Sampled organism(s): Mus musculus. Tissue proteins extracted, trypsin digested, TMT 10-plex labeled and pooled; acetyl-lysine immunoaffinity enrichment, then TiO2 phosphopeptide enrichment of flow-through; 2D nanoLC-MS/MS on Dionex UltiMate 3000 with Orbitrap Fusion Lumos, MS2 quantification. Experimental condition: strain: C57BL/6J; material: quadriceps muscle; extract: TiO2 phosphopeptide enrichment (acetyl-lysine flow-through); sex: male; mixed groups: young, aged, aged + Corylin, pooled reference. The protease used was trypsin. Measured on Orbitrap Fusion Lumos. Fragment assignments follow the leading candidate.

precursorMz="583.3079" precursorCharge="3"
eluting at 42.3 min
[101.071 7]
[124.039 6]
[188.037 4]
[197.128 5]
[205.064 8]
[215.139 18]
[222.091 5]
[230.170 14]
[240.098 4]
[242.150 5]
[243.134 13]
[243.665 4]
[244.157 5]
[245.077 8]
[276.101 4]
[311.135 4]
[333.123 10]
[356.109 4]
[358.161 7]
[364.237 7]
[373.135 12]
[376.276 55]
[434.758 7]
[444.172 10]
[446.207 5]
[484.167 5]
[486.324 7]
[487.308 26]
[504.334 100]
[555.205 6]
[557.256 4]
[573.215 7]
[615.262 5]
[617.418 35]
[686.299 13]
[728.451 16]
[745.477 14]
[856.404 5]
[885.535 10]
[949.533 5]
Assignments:
m/z 376.276: y1 +K[TMT6plex]
m/z 504.334: y2 +Q
m/z 617.418: y3 +L
m/z 745.477: y4 +Q
m/z 949.533: y6 +GM[Oxidation]
m/z 243.134: b2 +IE
m/z 358.161: b3 +D
m/z 615.262: b5 +EQ
m/z 686.299: b6 +A
m/z 856.404: b8 +LG
m/z 486.324: y2-H2O
m/z 487.308: y2-NH3
m/z 244.157: y2-NH3²⁺
m/z 728.451: y4-NH3
m/z 885.535: y6-CH4SO
m/z 215.139: a2
m/z 205.064: int GM[Oxidation]
m/z 242.150: int QL
m/z 245.077: int ED
m/z 276.101: int M[Oxidation]Q
m/z 333.123: int GM[Oxidation]Q
m/z 373.135: int DEQ
m/z 444.172: int DEQA
m/z 446.207: int LGM[Oxidation]Q
m/z 101.071: Q immonium
m/z 230.170: whole tag
Top candidate: IEDEQALGM[Oxidation]QLQK[TMT6plex]
Confidence: 99%
Could also be: none close
Elemental formula: C71[13C]4H127N18[15N]O26S; Calculated mass: 1746.9025 Da; Explained intensity: 85%; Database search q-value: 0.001; Precursor neutral mass: 1746.902 Da; Order not fixed by the main ion series: I1-E2, E4-Q5